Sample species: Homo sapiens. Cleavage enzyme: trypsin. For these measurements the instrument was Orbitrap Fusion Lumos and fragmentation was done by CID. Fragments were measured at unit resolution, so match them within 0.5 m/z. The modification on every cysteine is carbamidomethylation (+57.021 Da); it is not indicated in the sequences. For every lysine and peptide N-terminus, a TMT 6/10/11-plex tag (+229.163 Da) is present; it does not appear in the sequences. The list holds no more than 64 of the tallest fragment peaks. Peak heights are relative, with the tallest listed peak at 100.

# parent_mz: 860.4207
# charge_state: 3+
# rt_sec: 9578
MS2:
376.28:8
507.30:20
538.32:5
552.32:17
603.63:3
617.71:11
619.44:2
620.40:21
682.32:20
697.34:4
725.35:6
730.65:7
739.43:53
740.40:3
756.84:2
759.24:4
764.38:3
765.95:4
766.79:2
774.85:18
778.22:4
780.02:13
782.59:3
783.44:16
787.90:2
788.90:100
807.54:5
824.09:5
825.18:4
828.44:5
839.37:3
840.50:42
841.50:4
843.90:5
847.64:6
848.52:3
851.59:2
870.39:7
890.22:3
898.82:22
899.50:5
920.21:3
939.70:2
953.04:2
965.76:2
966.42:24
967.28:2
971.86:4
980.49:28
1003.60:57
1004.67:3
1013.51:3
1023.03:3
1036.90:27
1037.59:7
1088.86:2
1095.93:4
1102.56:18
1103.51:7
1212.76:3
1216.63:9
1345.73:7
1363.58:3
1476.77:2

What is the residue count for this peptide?
Residue count: 17.

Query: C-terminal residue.
Residue: lysine (K).

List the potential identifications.
GWQYSDHMENVYGYLMK
Estimated confidence: confident, 99%

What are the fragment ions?
376.28 is y1; 507.30 is y2; 617.71 is b8^2+; 620.40 is y3; 682.32 is b9^2+; 764.38 is b4; 780.02 is b11-H2O^2+; 783.44 is y4; 788.90 is b11^2+; 807.54 is y11^2+; 840.50 is y5; 841.50 is y5 isotope; 870.39 is b12^2+; 898.82 is b13^2+; 966.42 is b6; 967.28 is b6 isotope; 980.49 is b14^2+; 1003.60 is y6; 1004.67 is y6 isotope; 1036.90 is b15^2+; 1102.56 is y7 or b16^2+; 1216.63 is y8; 1345.73 is y9; 1363.58 is b9; 1476.77 is y10

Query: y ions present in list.
y1, y2, y3, y4, y5, y6, y8, y9, y10 and y11.

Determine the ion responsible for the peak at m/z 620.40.
At m/z 620.40: y3, corresponding to the last 3 residues (LMK), charge 1+.